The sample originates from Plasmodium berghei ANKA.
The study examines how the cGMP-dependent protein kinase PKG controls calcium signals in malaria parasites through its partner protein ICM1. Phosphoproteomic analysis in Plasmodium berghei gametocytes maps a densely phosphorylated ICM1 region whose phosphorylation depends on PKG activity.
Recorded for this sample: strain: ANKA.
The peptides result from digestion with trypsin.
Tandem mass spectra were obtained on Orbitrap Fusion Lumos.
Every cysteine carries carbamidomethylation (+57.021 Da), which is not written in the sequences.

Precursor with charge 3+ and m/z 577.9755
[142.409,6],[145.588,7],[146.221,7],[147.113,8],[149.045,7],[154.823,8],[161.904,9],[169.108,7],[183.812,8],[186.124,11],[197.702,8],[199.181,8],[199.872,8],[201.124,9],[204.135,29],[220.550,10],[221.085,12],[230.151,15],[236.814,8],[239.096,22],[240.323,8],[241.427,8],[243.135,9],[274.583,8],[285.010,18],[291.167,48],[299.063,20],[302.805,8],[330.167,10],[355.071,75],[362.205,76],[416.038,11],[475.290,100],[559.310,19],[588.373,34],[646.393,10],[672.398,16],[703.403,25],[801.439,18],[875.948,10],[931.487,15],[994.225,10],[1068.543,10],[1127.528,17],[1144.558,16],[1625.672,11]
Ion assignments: y5 475.290, y4 362.205, y3 291.167, y6 588.373, y2 204.135, y7 703.403, b5 559.310, b7 801.439, b10-NH3 1127.528, b10 1144.558, b6 672.398, b2 230.151, y9 931.487, y2-H2O 186.124, internal IES 330.167, internal SI 201.124, internal IE 243.135, y1 147.113
Best hit: TKIESIENNDIIASGK, almost certain
Modifications: none
Theoretical neutral mass: 1730.9050 Da
Intensity explained: 58%
Bonds covered: 11 of 15
From protein: WD repeat-containing protein 65, putative (PBANKA_1035700, A0A509AL87)
Position in protein: 426-441
Species: Plasmodium berghei
Precursor neutral mass: 1730.905 Da